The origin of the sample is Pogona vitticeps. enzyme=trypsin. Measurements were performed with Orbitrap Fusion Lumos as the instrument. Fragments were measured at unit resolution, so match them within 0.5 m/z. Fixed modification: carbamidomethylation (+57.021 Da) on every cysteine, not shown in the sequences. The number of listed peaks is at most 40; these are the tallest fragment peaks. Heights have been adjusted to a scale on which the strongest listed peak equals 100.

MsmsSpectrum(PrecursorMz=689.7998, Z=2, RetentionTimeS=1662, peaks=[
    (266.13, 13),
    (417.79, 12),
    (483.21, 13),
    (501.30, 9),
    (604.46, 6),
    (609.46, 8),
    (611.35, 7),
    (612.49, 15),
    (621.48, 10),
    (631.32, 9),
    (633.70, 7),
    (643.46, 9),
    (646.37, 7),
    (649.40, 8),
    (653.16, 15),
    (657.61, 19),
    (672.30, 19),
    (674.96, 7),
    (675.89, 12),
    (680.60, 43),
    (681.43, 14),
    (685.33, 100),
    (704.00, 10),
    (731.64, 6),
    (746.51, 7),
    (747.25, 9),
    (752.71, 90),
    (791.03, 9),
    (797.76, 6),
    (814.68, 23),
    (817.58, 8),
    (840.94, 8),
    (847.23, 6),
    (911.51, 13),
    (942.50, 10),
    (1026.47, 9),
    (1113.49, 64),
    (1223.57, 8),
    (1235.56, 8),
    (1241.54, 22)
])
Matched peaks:
- y5, 611.35
- y8, 911.51
- y9, 1026.47
- y10, 1113.49
- y11, 1241.54
- y11 2+, 621.48
- b2, 266.13
- y11-H2O, 1223.57
- y11-H2O 2+, 612.49
- parent-H2O 2+, 680.60
Match: HQSDGNEMAHPR
Match probability: 90%
Other possibilities: none
Chemical formula: C54H83N21O20S | Theoretical neutral mass: 1377.5844 Da | Precursor error: +0.5 ppm | Matched intensity: 30% | Bonds covered: 5 of 11 | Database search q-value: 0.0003 | Source protein: Signal-induced proliferation-associated 1-like protein 1 (SIPA1L1, A0A6J0TD81) | Location: 1482-1493 | Taxon: Pogona vitticeps